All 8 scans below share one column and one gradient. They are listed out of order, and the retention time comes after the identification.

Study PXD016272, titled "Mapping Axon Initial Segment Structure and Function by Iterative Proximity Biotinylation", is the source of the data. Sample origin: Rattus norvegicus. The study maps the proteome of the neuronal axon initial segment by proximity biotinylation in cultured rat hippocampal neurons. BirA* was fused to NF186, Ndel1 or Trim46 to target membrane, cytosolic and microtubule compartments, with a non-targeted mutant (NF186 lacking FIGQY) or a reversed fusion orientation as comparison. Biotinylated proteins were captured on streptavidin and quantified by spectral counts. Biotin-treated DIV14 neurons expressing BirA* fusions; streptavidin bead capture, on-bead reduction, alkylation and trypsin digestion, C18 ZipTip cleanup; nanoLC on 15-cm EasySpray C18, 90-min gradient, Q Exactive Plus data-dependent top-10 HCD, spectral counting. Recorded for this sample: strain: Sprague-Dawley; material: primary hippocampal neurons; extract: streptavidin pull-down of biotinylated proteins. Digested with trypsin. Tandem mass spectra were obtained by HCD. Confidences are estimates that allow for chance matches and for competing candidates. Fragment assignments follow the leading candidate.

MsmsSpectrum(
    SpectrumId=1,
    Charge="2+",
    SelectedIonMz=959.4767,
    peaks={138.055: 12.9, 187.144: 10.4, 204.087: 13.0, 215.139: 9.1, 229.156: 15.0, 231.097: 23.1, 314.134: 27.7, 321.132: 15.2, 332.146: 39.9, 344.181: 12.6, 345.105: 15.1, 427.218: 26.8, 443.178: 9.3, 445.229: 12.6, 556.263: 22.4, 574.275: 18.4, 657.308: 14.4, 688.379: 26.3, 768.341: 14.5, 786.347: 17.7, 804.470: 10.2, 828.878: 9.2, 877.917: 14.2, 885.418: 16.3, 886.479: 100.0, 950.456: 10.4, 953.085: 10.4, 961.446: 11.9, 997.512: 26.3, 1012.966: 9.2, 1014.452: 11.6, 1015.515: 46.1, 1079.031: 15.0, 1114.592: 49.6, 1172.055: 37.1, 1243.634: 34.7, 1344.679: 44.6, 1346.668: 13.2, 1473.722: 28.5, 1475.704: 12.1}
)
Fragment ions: y(2)+ +PL = 229.16, y(6)+ = 688.38, y(8)+ +PT = 886.48, y(9)+ +E = 1015.52, y(10)+ +V = 1114.59, y(11)+ +E = 1243.63, y(12)+ +T = 1344.68, y(13)+ +E = 1473.72, b(2)+ +TE = 231.10, b(3)+ +T = 332.15, b(4)+ +I = 445.23, b(5)+ +E = 574.28, y(9)-H2O+ = 997.51, b(3)-H2O+ = 314.13, b(4)-H2O+ = 427.22, b(5)-H2O+ = 556.26, b(6)-H2O+ = 657.31, b(7)-H2O+ = 786.35, b(8)-H2O+ = 885.42, int(TI-CO) = 187.14, int(TI) = 215.14, int(ETI) = 344.18
Best match: TETIETEVEPTPHPQPL (99%)
Eluted at 60.5 min

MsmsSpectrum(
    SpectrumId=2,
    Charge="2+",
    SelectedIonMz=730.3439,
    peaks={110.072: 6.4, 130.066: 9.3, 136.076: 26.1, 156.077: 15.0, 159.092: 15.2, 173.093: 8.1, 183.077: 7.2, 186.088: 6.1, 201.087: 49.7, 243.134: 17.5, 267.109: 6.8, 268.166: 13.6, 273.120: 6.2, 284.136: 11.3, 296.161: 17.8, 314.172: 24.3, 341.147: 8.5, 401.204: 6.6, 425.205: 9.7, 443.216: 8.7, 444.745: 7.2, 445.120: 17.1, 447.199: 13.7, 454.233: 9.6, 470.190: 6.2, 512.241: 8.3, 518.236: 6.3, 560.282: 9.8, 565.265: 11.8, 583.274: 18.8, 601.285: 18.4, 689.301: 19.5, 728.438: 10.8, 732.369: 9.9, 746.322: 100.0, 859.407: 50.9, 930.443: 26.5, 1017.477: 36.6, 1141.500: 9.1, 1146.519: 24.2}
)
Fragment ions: y(1)+ +H = 156.08, y(2)+ +Q = 284.14, y(3)+ +Y = 447.20, y(4)+ +A = 518.24, y(6)+ +GN = 689.30, y(7)+ +G = 746.32, y(8)+ +I = 859.41, y(9)+ +A = 930.44, y(10)+ +S = 1017.48, y(11)+ +E = 1146.52, b(2)+ +EA = 201.09, b(3)+ +I = 314.17, b(4)+ +E = 443.22, b(6)+ +SA = 601.29, y(2)-NH3+ = 267.11, b(2)-H2O+ = 183.08, b(3)-H2O+ = 296.16, b(4)-H2O+ = 425.21, b(5)-H2O+ = 512.24, b(6)-H2O+ = 583.27, a(2)+ = 173.09, int(NA) = 186.09, int(IE) = 243.13, int(AIES) = 401.20, H immonium = 110.07, Y immonium = 136.08
Best match: EAIESAIGGNAYQH (99%)
Eluted at 51.1 min

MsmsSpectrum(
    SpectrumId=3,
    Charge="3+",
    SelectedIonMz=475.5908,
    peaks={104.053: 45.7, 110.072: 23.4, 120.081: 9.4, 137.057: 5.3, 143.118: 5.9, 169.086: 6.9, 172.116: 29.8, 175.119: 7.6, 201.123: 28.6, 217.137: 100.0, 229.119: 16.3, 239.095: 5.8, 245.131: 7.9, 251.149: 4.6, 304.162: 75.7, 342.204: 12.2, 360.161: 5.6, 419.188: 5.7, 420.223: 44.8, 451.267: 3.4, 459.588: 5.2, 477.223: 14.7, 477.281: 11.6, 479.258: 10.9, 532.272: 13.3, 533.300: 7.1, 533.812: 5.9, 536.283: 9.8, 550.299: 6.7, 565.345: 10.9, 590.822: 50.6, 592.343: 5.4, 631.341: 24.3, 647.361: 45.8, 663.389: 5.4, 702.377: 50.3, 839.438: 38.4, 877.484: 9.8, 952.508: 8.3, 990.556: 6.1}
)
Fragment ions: y(1)+ +R = 175.12, y(2)+ +E = 304.16, y(3)+ +D = 419.19, y(4)+ +I = 532.27, y(5)+ +V = 631.34, y(6)+ +A = 702.38, y(7)+ +H = 839.44, y(7)++ = 420.22, y(9)++ +II = 533.30, y(10)++ +D = 590.82, y(11)++ +L = 647.36, b(2)+ +ML = 245.13, b(3)+ +D = 360.16, a(2)+ = 217.14, int(LD-CO) = 201.12, int(LD) = 229.12, int(IH) = 251.15, int(LDI) = 342.20, int(DIIH) = 479.26, M immonium = 104.05, H immonium = 110.07
Best match: MLDIIHAVIDER (99%)
Eluted at 74.3 min

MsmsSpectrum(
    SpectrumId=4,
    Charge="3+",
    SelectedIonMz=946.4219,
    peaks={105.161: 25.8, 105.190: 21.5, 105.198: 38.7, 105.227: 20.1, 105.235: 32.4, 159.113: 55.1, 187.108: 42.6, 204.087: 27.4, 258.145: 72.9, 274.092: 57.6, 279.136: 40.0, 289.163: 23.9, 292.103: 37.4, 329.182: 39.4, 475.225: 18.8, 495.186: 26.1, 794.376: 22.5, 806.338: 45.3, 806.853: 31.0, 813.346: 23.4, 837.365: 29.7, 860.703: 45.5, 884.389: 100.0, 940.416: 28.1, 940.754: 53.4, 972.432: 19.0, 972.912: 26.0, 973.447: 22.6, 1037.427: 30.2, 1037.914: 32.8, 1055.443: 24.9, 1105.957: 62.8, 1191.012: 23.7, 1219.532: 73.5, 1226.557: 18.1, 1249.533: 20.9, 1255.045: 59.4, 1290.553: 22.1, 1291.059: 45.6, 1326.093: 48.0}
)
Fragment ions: y(2)+ +NR = 289.16, y(4)+ +GE = 475.23, y(8)+ = 1055.44, y(10)+ +GH = 1249.53, y(13)++ +SQF = 806.34, y(16)++ +FAD = 972.91, y(17)++ +E = 1037.43, y(18)++ +H = 1105.96, y(20)++ +GL = 1191.01, y(21)++ +G = 1219.53, y(22)++ +A = 1255.05, y(23)++ +A = 1290.55, y(23)+++ = 860.70, y(24)++ +A = 1326.09, y(24)+++ = 884.39, b(2)+ +SV = 187.11, b(3)+ +A = 258.15, b(4)+ +A = 329.18, b(13)+ = 1226.56, a(2)+ = 159.11, p-H2O+++ = 940.42, p-NH3+++ = 940.75, y(23)++ M+1 = 1291.06
Best match: SVAAAGGLHEFADSQFGHC(+57.02)FSWGENR (99%)
Eluted at 70.1 min

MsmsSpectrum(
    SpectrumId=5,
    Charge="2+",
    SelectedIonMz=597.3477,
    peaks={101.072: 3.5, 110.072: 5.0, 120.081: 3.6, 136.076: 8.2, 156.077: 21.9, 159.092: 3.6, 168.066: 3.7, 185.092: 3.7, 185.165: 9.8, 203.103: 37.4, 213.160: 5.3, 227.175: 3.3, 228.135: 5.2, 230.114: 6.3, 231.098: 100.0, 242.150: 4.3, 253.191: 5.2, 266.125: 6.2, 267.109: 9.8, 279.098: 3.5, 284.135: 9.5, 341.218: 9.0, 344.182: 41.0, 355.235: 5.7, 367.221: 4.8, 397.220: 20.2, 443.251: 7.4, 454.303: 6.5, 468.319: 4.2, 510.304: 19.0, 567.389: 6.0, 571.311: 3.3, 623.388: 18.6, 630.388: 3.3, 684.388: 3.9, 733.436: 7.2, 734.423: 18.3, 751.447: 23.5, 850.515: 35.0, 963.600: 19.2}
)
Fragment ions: y(1)+ +H = 156.08, y(2)+ +Q = 284.14, y(3)+ +L = 397.22, y(4)+ +L = 510.30, y(5)+ +L = 623.39, y(6)+ +Q = 751.45, y(7)+ +V = 850.52, y(8)+ +I = 963.60, b(2)+ +TE = 231.10, b(3)+ +I = 344.18, b(4)+ +V = 443.25, b(5)+ +Q = 571.31, b(6)+ +L = 684.39, y(2)-H2O+ = 266.13, y(2)-NH3+ = 267.11, y(6)-NH3+ = 734.42, a(2)+ = 203.10, int(IV-CO) = 185.17, int(IV) = 213.16, int(LL) = 227.18, int(VQ) = 228.14, int(QL) = 242.15, int(IVQ) = 341.22, int(QLL) = 355.24, int(IVQL) = 454.30, int(QLLL) = 468.32, Q immonium = 101.07, H immonium = 110.07
Best match: TEIVQLLLQH (99%)
Eluted at 76.8 min

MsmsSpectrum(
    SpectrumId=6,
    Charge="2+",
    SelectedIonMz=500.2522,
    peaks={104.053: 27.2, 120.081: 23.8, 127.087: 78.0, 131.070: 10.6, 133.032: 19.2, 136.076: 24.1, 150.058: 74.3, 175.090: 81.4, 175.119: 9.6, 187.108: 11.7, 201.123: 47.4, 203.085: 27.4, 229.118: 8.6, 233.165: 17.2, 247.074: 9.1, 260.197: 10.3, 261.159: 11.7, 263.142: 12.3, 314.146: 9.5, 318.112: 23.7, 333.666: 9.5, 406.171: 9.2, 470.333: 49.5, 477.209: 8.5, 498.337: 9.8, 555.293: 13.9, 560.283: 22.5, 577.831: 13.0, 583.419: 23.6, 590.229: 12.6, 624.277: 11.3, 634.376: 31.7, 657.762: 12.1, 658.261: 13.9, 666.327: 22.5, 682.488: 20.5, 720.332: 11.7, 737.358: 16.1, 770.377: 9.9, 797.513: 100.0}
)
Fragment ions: y(1)+ +M = 150.06, y(2)+ +I = 263.14, b(2)+ +IF = 261.16, b(5)+ +YNQ = 666.33, b(6)+ +A = 737.36, b(6)-NH3+ = 720.33, a(2)+ = 233.17, int(NQA) = 314.15, int(YNQ) = 406.17, int(YNQA) = 477.21, M immonium = 104.05, F immonium = 120.08, Y immonium = 136.08
Best match: IFYNQAIM (95%)
Eluted at 69.2 min

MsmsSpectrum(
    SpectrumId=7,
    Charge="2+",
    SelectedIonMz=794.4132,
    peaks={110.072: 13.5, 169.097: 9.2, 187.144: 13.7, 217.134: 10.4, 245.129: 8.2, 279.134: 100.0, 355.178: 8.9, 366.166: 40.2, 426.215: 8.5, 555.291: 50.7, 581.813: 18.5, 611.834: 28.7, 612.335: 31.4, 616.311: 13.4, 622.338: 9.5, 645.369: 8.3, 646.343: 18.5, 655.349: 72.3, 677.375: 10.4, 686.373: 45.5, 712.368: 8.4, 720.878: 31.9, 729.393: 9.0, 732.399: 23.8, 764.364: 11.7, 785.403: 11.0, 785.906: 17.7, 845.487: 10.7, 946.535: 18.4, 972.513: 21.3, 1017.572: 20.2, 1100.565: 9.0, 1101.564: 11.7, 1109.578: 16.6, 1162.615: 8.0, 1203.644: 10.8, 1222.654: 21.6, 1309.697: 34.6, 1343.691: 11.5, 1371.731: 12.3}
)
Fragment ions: y(2)+ +PY = 279.13, y(3)+ +S = 366.17, y(5)+ +HL = 616.31, y(6)+ +L = 729.39, y(10)+ = 1100.57, y(13)+ +GSV = 1343.69, y(14)++ +P = 720.88, b(2)+ +FP = 245.13, b(10)+ = 972.51, b(11)+ +H = 1109.58, b(11)++ = 555.29, b(12)+ +L = 1222.65, b(12)++ = 611.83, b(13)+ +S = 1309.70, b(13)++ = 655.35, y(14)-NH3++ = 712.37, b(13)-H2O++ = 646.34, a(2)+ = 217.13, p-H2O++ = 785.40, p-NH3++ = 785.91, H immonium = 110.07, b(12)++ M+1 = 612.34, y(10)+ M+1 = 1101.56
Best match: FPGSVNSAVLHLSPY (99%)
Eluted at 73.9 min

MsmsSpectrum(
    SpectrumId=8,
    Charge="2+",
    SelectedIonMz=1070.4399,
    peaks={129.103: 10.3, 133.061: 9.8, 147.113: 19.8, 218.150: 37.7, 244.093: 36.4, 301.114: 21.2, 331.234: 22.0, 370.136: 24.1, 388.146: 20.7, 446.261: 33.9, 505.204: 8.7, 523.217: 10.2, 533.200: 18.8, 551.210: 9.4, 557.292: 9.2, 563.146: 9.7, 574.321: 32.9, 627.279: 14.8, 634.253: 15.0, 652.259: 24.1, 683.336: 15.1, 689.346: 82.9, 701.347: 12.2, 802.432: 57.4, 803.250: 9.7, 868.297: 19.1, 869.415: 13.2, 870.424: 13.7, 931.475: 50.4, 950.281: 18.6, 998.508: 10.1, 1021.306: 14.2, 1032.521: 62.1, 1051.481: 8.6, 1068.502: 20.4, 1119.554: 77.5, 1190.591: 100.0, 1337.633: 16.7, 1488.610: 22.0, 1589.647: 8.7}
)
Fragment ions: y(1)+ +K = 147.11, y(2)+ +A = 218.15, y(3)+ +L = 331.23, y(4)+ +D = 446.26, y(5)+ +Q = 574.32, y(6)+ +D = 689.35, y(7)+ +L = 802.43, y(8)+ +E = 931.48, y(9)+ +T = 1032.52, y(10)+ +S = 1119.55, y(11)+ +A = 1190.59, y(12)+ +M(+15.99) = 1337.63, y(13)+ +C(+47.98) = 1488.61, b(2)+ +DQ = 244.09, b(3)+ +G = 301.11, b(4)+ +S = 388.15, b(5)+ +Y = 551.21, b(6)+ +T = 652.26, b(7)+ +C(+47.98) = 803.25, b(8)+ +M(+15.99) = 950.28, y(1)-H2O+ = 129.10, y(5)-NH3+ = 557.29, b(4)-H2O+ = 370.14, b(5)-H2O+ = 533.20, b(6)-H2O+ = 634.25, a(5)+ = 523.22, int(YTC(+47.98)M(+15.99)) = 563.15
Best match: DQGSYTC(+47.98)M(+15.99)ASTELDQDLAK (90%)
Eluted at 68.2 min